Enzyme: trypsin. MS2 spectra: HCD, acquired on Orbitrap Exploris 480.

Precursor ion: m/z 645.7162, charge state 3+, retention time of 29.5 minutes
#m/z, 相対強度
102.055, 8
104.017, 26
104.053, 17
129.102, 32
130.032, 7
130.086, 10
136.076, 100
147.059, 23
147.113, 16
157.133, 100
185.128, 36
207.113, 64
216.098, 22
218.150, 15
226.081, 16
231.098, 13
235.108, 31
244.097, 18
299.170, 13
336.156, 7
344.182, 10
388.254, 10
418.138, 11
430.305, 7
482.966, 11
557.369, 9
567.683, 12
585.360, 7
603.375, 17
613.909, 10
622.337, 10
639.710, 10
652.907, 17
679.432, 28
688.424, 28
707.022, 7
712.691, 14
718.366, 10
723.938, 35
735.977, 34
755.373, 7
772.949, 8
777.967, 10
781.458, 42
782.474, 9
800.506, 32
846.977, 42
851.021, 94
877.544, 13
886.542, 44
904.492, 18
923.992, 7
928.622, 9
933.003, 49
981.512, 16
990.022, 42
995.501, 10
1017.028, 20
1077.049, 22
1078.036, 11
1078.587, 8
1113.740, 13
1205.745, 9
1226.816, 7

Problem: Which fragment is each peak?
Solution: imm. E at 102.055; imm. M at 104.053; y1-H2O at 129.102; y1-NH3 at 130.086; imm. Y at 136.076; y1 at 147.113; a2 at 207.113; b2 at 235.108; b3 at 336.156; int(TEI) at 344.182; y4 at 430.305; y10++ at 557.369; y15+++ at 567.683; y11++ at 613.909; p-H2O+++ at 639.710; y12++ at 679.432; y13++ at 735.977; y14++ at 800.506; y15++ at 851.021; y16-H2O++ at 877.544; y16++ at 886.542; y8 at 928.622; y10 at 1113.740; y11 at 1226.816

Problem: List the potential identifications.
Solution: YATEIMLGKKLKELGLK
Match probability: 99%